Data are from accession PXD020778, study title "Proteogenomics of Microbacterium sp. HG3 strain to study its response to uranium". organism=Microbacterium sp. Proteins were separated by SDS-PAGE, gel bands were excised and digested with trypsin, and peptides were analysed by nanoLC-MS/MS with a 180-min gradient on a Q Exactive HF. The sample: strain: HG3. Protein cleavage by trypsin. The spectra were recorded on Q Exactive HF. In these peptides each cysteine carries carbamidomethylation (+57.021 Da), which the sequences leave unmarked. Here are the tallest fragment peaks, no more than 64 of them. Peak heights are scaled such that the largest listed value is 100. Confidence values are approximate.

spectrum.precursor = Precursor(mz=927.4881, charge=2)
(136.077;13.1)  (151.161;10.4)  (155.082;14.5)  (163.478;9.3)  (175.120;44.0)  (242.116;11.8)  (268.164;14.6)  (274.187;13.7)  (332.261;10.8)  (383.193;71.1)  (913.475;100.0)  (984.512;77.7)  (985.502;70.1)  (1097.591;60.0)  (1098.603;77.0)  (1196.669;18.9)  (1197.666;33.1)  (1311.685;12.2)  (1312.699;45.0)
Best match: STSPGLDVIAPLNDAEVR
Chance of being right: 90%
Elemental formula: C79H132N22O29 | Theoretical neutral mass: 1852.9531 Da | Mass error: +4.6 ppm | Share of listed intensity explained: 73% | Bonds covered: 7 of 17 | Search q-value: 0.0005 | Observed mass: 1852.962 Da
Matched peaks:
913.48,y8
984.51,y9
1098.60,y10 isotope
383.19,internal PGLD
1097.59,y10
175.12,y1
1196.67,y11
268.16,internal PGL
155.08,internal PG
274.19,y2
1311.69,y12
242.12,internal SPG